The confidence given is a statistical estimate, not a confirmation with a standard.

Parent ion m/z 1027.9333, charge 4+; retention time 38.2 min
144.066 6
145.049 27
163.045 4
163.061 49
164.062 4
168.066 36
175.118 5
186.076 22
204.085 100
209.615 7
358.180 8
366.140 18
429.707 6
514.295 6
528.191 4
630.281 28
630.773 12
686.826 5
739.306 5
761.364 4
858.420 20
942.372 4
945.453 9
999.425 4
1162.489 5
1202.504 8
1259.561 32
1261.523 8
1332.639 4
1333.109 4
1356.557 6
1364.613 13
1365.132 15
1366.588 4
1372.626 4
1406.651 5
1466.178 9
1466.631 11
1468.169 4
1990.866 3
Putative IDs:
  N[+1378.4757]ETQHEPYPLM[+15.9949]LPGC[+57.0215]SPSC[+57.0215]PLER isolated at M+2: fairly high
PTMs: an N-glycan of composition HexNAc2Hex6 on N1, oxidation on M11, carbamidomethylation on C15 and carbamidomethylation on C19 | Elemental formula: C167H264N34O79S3 | Share of listed intensity explained: 66% | Bond coverage: 10 of 22 | Protein match: Prostatic acid phosphatase (ACP3, P15309) | Observed mass: 4107.704 Da (M+2 peak)
Identified fragments: oxonium HexNAc fragment 144.066 | oxonium HexNAc-2H2O 168.066 | y1 175.118 | oxonium HexNAc-H2O 186.076 | oxonium HexNAc 204.085 | internal PYP 358.180 | oxonium HexHexNAc 366.140 | y7++ 429.707 | y4 514.295 | oxonium Hex2HexNAc 528.191 | y11++ 630.281 | y12++ 686.826 | b6 739.306 | y6 761.364 | y7 858.420 | y8 945.453 | b8 999.425 | y10 1162.489 | y11 1259.561 | Y0++ 1364.613 | y12 1372.626 | Y1++ 1466.178

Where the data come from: Sample source (organism): Homo sapiens. Sample conditions: material: whole ejaculate; clinical group: healthy normozoospermic fertile. Digestion: trypsin. Acquisition was done on Q Exactive HF.